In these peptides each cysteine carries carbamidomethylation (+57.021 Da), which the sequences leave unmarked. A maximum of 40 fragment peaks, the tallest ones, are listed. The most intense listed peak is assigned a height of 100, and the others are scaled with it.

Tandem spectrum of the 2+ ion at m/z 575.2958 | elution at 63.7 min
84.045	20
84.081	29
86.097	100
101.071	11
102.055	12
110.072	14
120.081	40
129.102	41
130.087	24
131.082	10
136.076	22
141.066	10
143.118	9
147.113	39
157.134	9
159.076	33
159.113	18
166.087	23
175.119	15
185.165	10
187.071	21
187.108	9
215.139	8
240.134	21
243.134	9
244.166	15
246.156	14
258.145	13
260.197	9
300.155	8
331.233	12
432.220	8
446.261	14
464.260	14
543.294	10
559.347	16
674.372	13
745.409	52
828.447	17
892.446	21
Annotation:
immonium K-NH3	84.08
immonium L/I	86.10
y1-H2O+	129.10
y1-NH3+	130.09
a2+	131.08
b2-H2O+	141.07
y1+	147.11
b2+	159.08
SV-CO internal	159.11
AD internal	187.07
SV internal	187.11
b3-H2O+	240.13
b3+	258.15
y2+	260.20
ADI internal	300.16
y3+	331.23
y4+	446.26
precursor-CH4SO++	543.29
y5+	559.35
y6+	674.37
y7+	745.41
y8-CH4SO+	828.45
y8+	892.45
Putative peptide: ASVM[Oxidation]ADIDALK 99%
PTMs: oxidation on M4 | Matched intensity: 68% | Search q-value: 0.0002 | From protein: Apolipoprotein A-I (LOC127362115, A0A8P4GDQ8) | Taxon: Dicentrarchus labrax

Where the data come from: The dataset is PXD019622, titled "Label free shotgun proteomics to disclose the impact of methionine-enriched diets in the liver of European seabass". Derived from Dicentrarchus labrax. Sample conditions: material: liver; time: 85 days of feeding. Protease: trypsin. Tandem mass spectra were obtained on Q Exactive.